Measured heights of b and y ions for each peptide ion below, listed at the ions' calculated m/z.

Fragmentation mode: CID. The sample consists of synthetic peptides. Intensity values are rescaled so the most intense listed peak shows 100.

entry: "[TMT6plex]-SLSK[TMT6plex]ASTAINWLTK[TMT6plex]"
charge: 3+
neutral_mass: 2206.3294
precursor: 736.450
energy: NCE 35
mz_values: [317.2022, 376.2757, 430.2863, 437.7917, 473.3103, 477.3234, 516.8263, 517.3184, 537.8291, 567.3502, 588.3529, 590.4075, 602.8687, 631.8690, 659.4108, 667.3875, 716.4322, 776.4868, 809.4719, 846.0164, 866.0139, 874.5762, 889.5325, 890.5297, 916.5377, 945.6133, 1003.6138, 1032.6454, 1074.6509, 1133.6930, 1175.6986, 1204.7301, 1262.7306, 1317.8142, 1333.7677, 1431.8572]
intensity_values: [4, 25, 3, 8, 13, 54, 13, 10, 1, 30, 12, 55, 67, 2, 79, 2, 100, 36, 68, 3, 45, 4, 13, 50, 17, 9, 16, 3, 7, 2, 4, 5, 3, 7, 2, 2]
ann: ["b_1", "y_1", "b_2", "b_4++", "b_5++", "y_2", "b_6++", "b_3", "y_7++", "b_7++", "y_8++", "y_3", "b_8++", "y_9++", "b_9++", "y_10++", "b_10++", "y_4", "b_11++", "y_11++", "b_12++", "b_4", "y_12++", "y_5", "b_13++", "b_5", "y_6", "b_6", "y_7", "b_7", "y_8", "b_8", "y_9", "b_9", "y_10", "b_10"]

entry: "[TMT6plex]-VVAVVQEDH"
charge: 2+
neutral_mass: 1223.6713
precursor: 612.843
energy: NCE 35
mz_values: [271.1037, 329.2386, 363.6745, 400.1463, 428.3070, 499.3441, 528.2049, 598.4125, 627.2733, 697.4810, 726.3417, 797.3788, 825.5396, 896.4472, 954.5822, 1069.6091]
intensity_values: [23, 15, 3, 12, 16, 29, 6, 62, 11, 62, 5, 11, 39, 12, 45, 100]
ann: ["y_2", "b_1", "y_6++", "y_3", "b_2", "b_3", "y_4", "b_4", "y_5", "b_5", "y_6", "y_7", "b_6", "y_8", "b_7", "b_8"]

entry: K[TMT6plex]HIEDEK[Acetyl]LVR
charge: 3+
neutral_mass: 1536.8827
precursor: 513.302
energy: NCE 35
mz_values: [175.1190, 248.1657, 274.1874, 279.1921, 304.7077, 369.2290, 387.2714, 426.7425, 465.7482, 491.2638, 495.3241, 522.2902, 557.3770, 576.3165, 590.8196, 608.4081, 632.8586, 682.3928, 686.4196, 801.4465, 930.4891, 1043.5731]
intensity_values: [8, 100, 7, 1, 71, 28, 9, 20, 1, 14, 99, 14, 13, 21, 6, 3, 12, 18, 19, 49, 60, 19]
ann: ["y_1", "b_2++", "y_2", "y_4++", "b_3++", "b_4++", "y_3", "b_5++", "y_7++", "b_6++", "b_2", "y_8++", "y_4", "b_7++", "y_9++", "b_3", "b_8++", "b_9++", "y_5", "y_6", "y_7", "y_8"]

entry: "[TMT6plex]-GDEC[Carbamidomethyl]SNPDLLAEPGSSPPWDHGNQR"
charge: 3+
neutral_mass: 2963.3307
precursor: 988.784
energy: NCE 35
mz_values: [303.1775, 402.2186, 417.2205, 456.7072, 474.2419, 505.2336, 531.2612, 553.7599, 597.2759, 611.3008, 640.7920, 669.3027, 691.2919, 717.8291, 726.3278, 778.3239, 782.3504, 817.8690, 874.4109, 892.3668, 912.4071, 930.9530, 1009.4598, 1036.9929, 1094.0143, 1104.4465, 1106.5126, 1137.5304, 1193.5447, 1217.5306, 1246.0553, 1274.5660, 1280.5767, 1282.0670, 1330.6146, 1331.5875, 1337.5981, 1339.5804, 1395.6168, 1401.6517, 1434.6509, 1530.6943, 1563.6935, 1634.7306, 1684.7686, 1747.8147, 1771.8007, 1858.8326, 1860.8987]
intensity_values: [1, 7, 2, 1, 14, 8, 7, 67, 10, 60, 3, 4, 13, 72, 12, 9, 6, 7, 18, 100, 9, 12, 18, 7, 2, 56, 79, 1, 15, 37, 5, 4, 7, 6, 22, 18, 8, 3, 7, 21, 86, 65, 9, 9, 1, 3, 2, 8, 4]
ann: ["y_2", "b_2", "y_3", "y_7++", "y_4", "y_8++", "b_3", "y_9++", "y_10++", "y_5", "y_11++", "y_12++", "b_4", "y_13++", "y_6", "b_5", "y_14++", "y_15++", "y_16++", "b_6", "y_7", "y_17++", "y_8", "y_19++", "y_20++", "b_8", "y_9", "y_21++", "y_10", "b_9", "b_21++", "b_22++", "y_11", "y_23++", "b_10", "b_23++", "y_12", "y_24++", "b_24++", "b_11", "y_13", "b_12", "y_14", "y_15", "b_14", "y_16", "b_15", "b_16", "y_17"]

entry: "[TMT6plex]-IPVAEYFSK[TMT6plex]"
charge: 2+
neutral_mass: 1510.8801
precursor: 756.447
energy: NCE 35
mz_values: [343.2543, 376.2757, 440.3070, 463.3078, 539.3754, 585.3239, 610.4125, 739.4551, 773.4395, 902.5185, 973.5192, 1049.5869, 1072.5876, 1136.6189, 1169.6404]
intensity_values: [33, 3, 1, 8, 3, 4, 11, 6, 11, 9, 10, 2, 2, 1, 100]
ann: ["b_1", "y_1", "b_2", "y_2", "b_3", "y_8++", "b_4", "b_5", "y_4", "b_6", "y_6", "b_7", "y_7", "b_8", "y_8"]

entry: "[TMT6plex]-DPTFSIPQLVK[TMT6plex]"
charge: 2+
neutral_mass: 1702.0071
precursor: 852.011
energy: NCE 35
mz_values: [345.1971, 376.2757, 475.3441, 543.2976, 588.4282, 679.9159, 690.3660, 716.4868, 777.3980, 813.5396, 890.4821, 926.6236, 1013.6556, 1115.5934, 1160.7241, 1228.6775, 1261.7717, 1327.7460, 1358.8245]
intensity_values: [23, 15, 8, 3, 7, 1, 9, 2, 26, 100, 37, 9, 13, 5, 5, 6, 2, 11, 38]
ann: ["b_1", "y_1", "y_2", "b_3", "y_3", "y_10++", "b_4", "y_4", "b_5", "y_5", "b_6", "y_6", "y_7", "b_8", "y_8", "b_9", "y_9", "b_10", "y_10"]

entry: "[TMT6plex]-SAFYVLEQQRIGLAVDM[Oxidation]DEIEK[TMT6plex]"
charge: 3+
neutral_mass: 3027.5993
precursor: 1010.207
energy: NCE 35
mz_values: [376.2757, 505.3183, 535.3077, 618.4024, 698.3711, 726.3959, 747.4450, 797.4395, 867.4689, 903.5092, 910.5236, 953.0434, 1039.5662, 1116.5908, 1141.5880, 1206.1094, 1223.6027, 1294.6398, 1295.6833, 1327.1727]
intensity_values: [25, 25, 25, 25, 25, 50, 100, 50, 25, 50, 50, 75, 50, 25, 100, 25, 25, 25, 50, 50]
ann: ["y_1", "y_2", "b_3", "y_3", "b_4", "b_10++", "y_4", "b_5", "y_13++", "b_14++", "b_6", "b_15++", "b_7", "y_17++", "b_18++", "b_19++", "y_8", "y_9", "b_9", "b_21++"]

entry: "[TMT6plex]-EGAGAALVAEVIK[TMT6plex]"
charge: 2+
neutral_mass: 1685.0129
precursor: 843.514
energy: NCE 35
mz_values: [359.2128, 376.2757, 416.2343, 487.2714, 489.3598, 544.2928, 588.4282, 615.3300, 686.3671, 717.4708, 788.5079, 799.4511, 887.5764, 898.5195, 969.5566, 1000.6604, 1071.6975, 1098.5992, 1142.7346, 1197.6677, 1199.7561, 1270.7932, 1310.7517, 1327.8147]
intensity_values: [20, 57, 14, 24, 46, 29, 50, 52, 77, 33, 95, 100, 61, 84, 37, 45, 42, 59, 12, 44, 32, 8, 35, 30]
ann: ["b_1", "y_1", "b_2", "b_3", "y_2", "b_4", "y_3", "b_5", "b_6", "y_4", "y_5", "b_7", "y_6", "b_8", "b_9", "y_7", "y_8", "b_10", "y_9", "b_11", "y_10", "y_11", "b_12", "y_12"]

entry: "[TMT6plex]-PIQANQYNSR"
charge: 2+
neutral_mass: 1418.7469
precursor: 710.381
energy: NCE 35
mz_values: [262.1510, 327.2230, 376.1939, 426.7016, 440.3070, 490.7309, 539.2573, 568.3656, 639.4027, 667.3158, 753.4457, 781.3588, 852.3959, 881.5042, 980.4544, 1044.5675, 1093.5385, 1158.6105, 1245.6425]
intensity_values: [71, 2, 4, 1, 30, 1, 11, 47, 26, 23, 23, 19, 35, 37, 47, 27, 18, 100, 24]
ann: ["y_2", "b_1", "y_3", "y_7++", "b_2", "y_8++", "y_4", "b_3", "b_4", "y_5", "b_5", "y_6", "y_7", "b_6", "y_8", "b_7", "y_9", "b_8", "b_9"]

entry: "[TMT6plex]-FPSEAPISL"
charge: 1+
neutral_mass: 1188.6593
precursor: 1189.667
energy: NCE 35
mz_values: [377.2386, 429.2708, 474.2914, 500.3079, 561.3234, 690.3660, 761.4031, 813.4352, 858.4559, 971.5400, 1058.5720]
intensity_values: [15, 9, 1, 2, 7, 74, 100, 43, 10, 38, 33]
ann: ["b_1", "y_4", "b_2", "y_5", "b_3", "b_4", "b_5", "y_8", "b_6", "b_7", "b_8"]

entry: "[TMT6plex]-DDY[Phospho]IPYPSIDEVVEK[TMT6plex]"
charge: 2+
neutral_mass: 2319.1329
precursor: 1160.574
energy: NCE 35
mz_values: [345.1971, 376.2757, 460.2241, 505.3183, 604.3867, 703.2538, 704.3821, 752.9084, 816.3378, 832.4977, 913.3906, 930.9653, 947.5247, 988.4788, 1060.6088, 1076.4539, 1147.6407, 1173.5067, 1244.6936, 1260.5387, 1373.6228, 1407.7568, 1488.6497, 1504.8097, 1617.6923, 1716.7607, 1815.8291, 1860.9233, 1944.8717, 1975.9503]
intensity_values: [4, 14, 21, 8, 10, 32, 6, 2, 69, 22, 6, 3, 12, 2, 10, 56, 6, 1, 79, 2, 2, 5, 14, 100, 8, 4, 4, 7, 7, 4]
ann: ["b_1", "y_1", "b_2", "y_2", "y_3", "b_3", "y_10++", "y_11++", "b_4", "y_5", "b_5", "y_13++", "y_6", "y_14++", "y_7", "b_6", "y_8", "b_7", "y_9", "b_8", "b_9", "y_10", "b_10", "y_11", "b_11", "b_12", "b_13", "y_13", "b_14", "y_14"]

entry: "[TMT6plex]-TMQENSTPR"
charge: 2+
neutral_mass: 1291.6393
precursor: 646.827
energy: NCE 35
mz_values: [230.6293, 272.1717, 287.6508, 331.2179, 373.2194, 416.2014, 460.2514, 462.2584, 574.2944, 590.3170, 703.3369, 719.3596, 831.3955, 833.4025, 920.4345, 962.4360, 1021.4822, 1118.5349]
intensity_values: [38, 31, 12, 31, 12, 12, 12, 31, 88, 50, 19, 100, 23, 73, 38, 54, 81, 12]
ann: ["y_4++", "y_2", "y_5++", "b_1", "y_3", "y_7++", "y_4", "b_2", "y_5", "b_3", "y_6", "b_4", "y_7", "b_5", "b_6", "y_8", "b_7", "b_8"]

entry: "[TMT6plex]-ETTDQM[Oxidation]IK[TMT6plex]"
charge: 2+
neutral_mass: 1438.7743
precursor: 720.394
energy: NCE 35
mz_values: [359.2128, 376.2757, 460.2605, 489.3598, 490.7679, 561.3082, 636.3952, 676.3351, 764.4538, 804.3937, 879.4807, 951.4291, 980.5284, 1064.5132, 1081.5760]
intensity_values: [16, 26, 7, 12, 3, 7, 5, 100, 43, 8, 4, 8, 5, 11, 10]
ann: ["b_1", "y_1", "b_2", "y_2", "y_6++", "b_3", "y_3", "b_4", "y_4", "b_5", "y_5", "b_6", "y_6", "b_7", "y_7"]